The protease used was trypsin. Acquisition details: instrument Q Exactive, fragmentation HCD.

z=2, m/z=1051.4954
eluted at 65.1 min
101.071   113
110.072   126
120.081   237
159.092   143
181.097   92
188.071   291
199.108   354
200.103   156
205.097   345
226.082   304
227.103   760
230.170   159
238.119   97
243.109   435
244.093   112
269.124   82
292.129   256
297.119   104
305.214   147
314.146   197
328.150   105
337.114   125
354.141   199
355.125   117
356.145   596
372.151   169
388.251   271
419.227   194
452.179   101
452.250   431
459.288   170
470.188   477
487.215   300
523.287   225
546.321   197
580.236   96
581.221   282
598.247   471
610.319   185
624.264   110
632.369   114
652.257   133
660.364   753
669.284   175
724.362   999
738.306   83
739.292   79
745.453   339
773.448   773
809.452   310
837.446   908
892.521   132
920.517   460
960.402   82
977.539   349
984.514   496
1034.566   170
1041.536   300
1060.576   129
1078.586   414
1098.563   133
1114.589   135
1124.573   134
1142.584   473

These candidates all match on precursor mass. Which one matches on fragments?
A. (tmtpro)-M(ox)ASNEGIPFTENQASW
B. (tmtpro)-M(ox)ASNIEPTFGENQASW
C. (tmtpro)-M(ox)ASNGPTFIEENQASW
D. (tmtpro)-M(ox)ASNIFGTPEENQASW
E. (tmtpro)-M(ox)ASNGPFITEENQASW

It is D, (tmtpro)-M(ox)ASNIFGTPEENQASW. The number of matched b and y ions is 6 for A, 7 for B, 6 for C, 11 for D and 6 for E.

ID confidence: 0.99
What each peak is: {"y(1) +W": 205.097, "y(2) +S": 292.129, "y(8)": 960.402, "b(1) +(tmtpro)-M(ox)": 452.250, "b(2) +A": 523.287, "b(3) +S": 610.319, "b(4) +N": 724.362, "b(5) +I": 837.446, "b(6) +F": 984.514, "b(7) +G": 1041.536, "b(8) +T": 1142.584, "b(2)-CH4SO": 459.288, "b(3)-CH4SO": 546.321, "b(4)-CH4SO": 660.364, "b(5)-CH4SO": 773.448, "b(6)-CH4SO": 920.517, "b(7)-CH4SO": 977.539, "b(8)-CH4SO": 1078.586, "b(8)-H2O": 1124.573, "a(5)": 809.452, "a(8)": 1114.589, "internal-NQA": 314.146, "internal-TPE": 328.150, "internal-ENQ-H2O": 354.141, "internal-PEE": 356.145, "internal-ENQ": 372.151, "internal-IFGT": 419.227, "internal-PEEN": 470.188, "internal-PEENQ": 598.247, "internal-PEENQA": 669.284, "imm. Q": 101.071, "imm. F": 120.081, "imm. W": 159.092, "intact tag": 305.214}